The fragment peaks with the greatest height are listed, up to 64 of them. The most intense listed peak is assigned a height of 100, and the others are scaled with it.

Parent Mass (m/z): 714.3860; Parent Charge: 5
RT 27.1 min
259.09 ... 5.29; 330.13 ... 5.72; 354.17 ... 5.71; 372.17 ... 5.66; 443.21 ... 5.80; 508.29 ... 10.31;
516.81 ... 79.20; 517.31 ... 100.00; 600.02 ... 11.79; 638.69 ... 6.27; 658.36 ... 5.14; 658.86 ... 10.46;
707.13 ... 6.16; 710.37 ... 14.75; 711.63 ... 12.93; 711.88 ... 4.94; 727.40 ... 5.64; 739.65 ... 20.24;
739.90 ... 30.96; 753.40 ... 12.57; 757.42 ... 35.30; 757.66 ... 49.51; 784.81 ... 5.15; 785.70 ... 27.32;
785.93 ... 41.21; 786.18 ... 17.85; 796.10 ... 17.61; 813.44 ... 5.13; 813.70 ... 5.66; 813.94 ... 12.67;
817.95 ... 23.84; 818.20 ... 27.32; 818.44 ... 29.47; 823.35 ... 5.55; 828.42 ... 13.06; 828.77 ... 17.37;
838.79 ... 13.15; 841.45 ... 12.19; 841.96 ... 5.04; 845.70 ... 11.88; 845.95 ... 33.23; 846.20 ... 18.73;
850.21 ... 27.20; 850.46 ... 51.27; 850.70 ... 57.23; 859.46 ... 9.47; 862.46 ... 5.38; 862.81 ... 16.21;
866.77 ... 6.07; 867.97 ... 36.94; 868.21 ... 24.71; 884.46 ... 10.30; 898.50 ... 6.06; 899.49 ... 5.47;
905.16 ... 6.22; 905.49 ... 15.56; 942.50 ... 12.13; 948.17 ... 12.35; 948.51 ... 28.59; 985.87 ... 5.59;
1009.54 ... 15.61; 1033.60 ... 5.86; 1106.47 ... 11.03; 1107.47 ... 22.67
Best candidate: VAEELALEQAKKESEDQKRLKQAKELDRER
Confidence in the match: 0.90
Also possible: nothing close
Error: -2.2 ppm
Bonds covered: 10 of 29
Protein match: MICOS complex subunit MIC19 (CHCHD3, Q9NX63)
Protein positions: 66-95
Species: Homo sapiens
Order not shown by the fragments: V1-L5, E13-E15, Q17-R30
Fragment assignments: 948.51: y15-NH3²⁺; 796.10: y19³⁺; 1009.54: y25³⁺; 905.49: y22³⁺ iso1; 838.79: y20³⁺; 828.42: b15²⁺; 753.40: y18³⁺; 948.17: y23³⁺; 600.02: y14³⁺; 905.16: y22³⁺; 985.87: y24³⁺; 862.46: y21³⁺; 711.88: b13-NH3²⁺

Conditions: Source organism: Homo sapiens. Experimental condition: clinical group: rheumatoid arthritis; material: CD14+ monocytes; method: LC-MS/MS Q Exactive. Digestion was done with trypsin. These are HCD spectra.